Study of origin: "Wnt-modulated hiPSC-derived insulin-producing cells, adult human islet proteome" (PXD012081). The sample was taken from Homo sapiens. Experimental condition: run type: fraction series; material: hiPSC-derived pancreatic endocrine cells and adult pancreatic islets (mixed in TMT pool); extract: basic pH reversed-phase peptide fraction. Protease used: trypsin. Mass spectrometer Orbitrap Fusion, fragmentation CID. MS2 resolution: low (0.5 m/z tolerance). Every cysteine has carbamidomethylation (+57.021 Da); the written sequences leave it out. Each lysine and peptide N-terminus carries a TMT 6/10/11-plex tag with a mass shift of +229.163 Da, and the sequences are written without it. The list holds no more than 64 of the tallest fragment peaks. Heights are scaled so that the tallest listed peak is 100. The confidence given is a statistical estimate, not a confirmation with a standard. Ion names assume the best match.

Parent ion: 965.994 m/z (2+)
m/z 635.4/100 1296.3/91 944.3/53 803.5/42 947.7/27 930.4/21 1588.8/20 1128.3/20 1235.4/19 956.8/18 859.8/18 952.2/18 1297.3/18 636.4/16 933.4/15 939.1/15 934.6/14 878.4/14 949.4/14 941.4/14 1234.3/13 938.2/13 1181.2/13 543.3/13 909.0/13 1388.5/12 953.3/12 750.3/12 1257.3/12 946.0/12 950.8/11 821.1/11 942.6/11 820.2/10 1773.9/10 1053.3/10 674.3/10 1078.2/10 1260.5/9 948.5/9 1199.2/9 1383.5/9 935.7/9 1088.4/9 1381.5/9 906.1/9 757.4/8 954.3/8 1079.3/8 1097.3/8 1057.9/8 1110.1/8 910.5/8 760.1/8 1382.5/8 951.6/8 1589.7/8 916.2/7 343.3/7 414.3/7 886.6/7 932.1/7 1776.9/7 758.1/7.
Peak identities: 635.4 [y5]; 750.3 [y6]; 878.4 [y8]; 1257.3 [y11]; 1388.5 [y12]; 1588.8 [y14]; 343.3 [b1]; 414.3 [b2]; 543.3 [b3]; 674.3 [b4]; 803.5 [b5]; 1053.3 [b7]; 1296.3 [b10]; 1383.5 [b11]; 948.5 [b6-H2O or y9-NH3]; 956.8 [prec-H2O^2]; 636.4 [y5 iso1]; 1297.3 [b10 iso1]; 1589.7 [y14 iso1]
Possible peptides:
#1 IAEMEYSGAN(+0.98)SIFLR: 98%
Mods: deamidation on N10
Molecular formula: C83[13C]4H136N19[15N]O27S
Explained intensity: 44%
Organism: Homo sapiens
Neutral mass: 1929.973 Da
Residues whose order the peaks leave open: Y6-S7, G8-A9, I12-R15